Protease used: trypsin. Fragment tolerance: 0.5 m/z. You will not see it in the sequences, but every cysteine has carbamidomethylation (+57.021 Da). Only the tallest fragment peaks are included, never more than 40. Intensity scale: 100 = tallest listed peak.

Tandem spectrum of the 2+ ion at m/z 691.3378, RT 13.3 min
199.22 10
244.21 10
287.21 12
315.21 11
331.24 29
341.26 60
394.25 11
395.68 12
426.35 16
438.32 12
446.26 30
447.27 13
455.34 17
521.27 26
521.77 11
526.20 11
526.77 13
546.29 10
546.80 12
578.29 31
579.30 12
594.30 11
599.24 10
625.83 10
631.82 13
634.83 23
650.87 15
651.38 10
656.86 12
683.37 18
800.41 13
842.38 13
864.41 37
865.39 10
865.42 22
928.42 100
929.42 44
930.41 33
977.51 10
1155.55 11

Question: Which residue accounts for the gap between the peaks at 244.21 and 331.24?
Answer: The gap amounts to 87.03; the matching residue is serine (S) at residue mass 87.03.

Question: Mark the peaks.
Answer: 244.21: y2 +PK; 331.24: y3 +S; 446.26: y4 +D; 928.42: y8; 521.27: y9²⁺ +I; 1155.55: y10 +N; 578.29: y10²⁺; 634.83: y11²⁺ +L; 341.26: b3 +LLN; 199.22: a2; 426.35: a4; 929.42: y8 isotope

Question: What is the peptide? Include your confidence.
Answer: LLNISM[Oxidation]TM[Oxidation]DSPK
Confidence in the match: 0.99
Close rivals: none

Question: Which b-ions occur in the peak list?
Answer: b3.

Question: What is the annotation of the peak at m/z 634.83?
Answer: It is y11²⁺ at m/z 634.83: the last 11 residues (LNISMTMDSPK), charge 2+.